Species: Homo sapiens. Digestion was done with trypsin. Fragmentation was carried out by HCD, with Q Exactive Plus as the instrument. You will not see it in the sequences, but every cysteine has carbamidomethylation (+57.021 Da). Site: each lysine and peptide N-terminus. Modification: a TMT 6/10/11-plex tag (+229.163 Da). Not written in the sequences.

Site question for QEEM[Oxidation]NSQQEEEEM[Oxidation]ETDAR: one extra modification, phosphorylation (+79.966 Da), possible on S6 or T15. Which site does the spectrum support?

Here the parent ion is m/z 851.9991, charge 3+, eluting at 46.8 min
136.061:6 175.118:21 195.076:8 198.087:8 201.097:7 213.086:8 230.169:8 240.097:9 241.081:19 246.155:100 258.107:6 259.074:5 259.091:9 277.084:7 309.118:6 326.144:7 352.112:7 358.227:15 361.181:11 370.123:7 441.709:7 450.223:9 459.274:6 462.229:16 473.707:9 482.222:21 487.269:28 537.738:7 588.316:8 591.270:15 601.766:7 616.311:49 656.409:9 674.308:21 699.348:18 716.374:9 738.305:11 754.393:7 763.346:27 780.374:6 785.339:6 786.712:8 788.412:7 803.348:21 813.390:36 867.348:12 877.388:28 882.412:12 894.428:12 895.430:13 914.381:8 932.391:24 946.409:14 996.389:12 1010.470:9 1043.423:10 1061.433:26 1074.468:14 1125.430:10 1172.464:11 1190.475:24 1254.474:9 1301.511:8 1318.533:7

A fit to y4 at 462.229, y5 at 591.270 and y7 at 867.348 is obtained with S6 and not with T15. The modification lies on S6, hence QEEM[Oxidation]NS[Phospho]QQEEEEM[Oxidation]ETDAR.

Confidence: firm
Marked peaks: [(175.12, "y1"), (230.17, "whole tag"), (240.10, "internal QE-H2O"), (241.08, "internal EE-H2O"), (246.16, "y2"), (258.11, "internal QE"), (259.07, "internal EM[Oxidation]-H2O"), (259.09, "internal EE"), (277.08, "internal EM[Oxidation]"), (358.23, "b1"), (361.18, "y3"), (459.27, "a2"), (462.23, "y4"), (487.27, "b2"), (588.32, "a3"), (591.27, "y5"), (616.31, "b3"), (674.31, "y6-CH4SO"), (699.35, "b4-CH4SO"), (738.31, "y6"), (763.35, "b4"), (803.35, "y7-CH4SO"), (813.39, "b5-CH4SO"), (867.35, "y7"), (877.39, "b5"), (932.39, "y8-CH4SO"), (946.41, "b6-H3PO4"), (996.39, "y8"), (1061.43, "y9-CH4SO"), (1074.47, "b7-H3PO4"), (1125.43, "y9"), (1190.48, "y10-CH4SO"), (1254.47, "y10"), (1318.53, "y11-CH4SO")]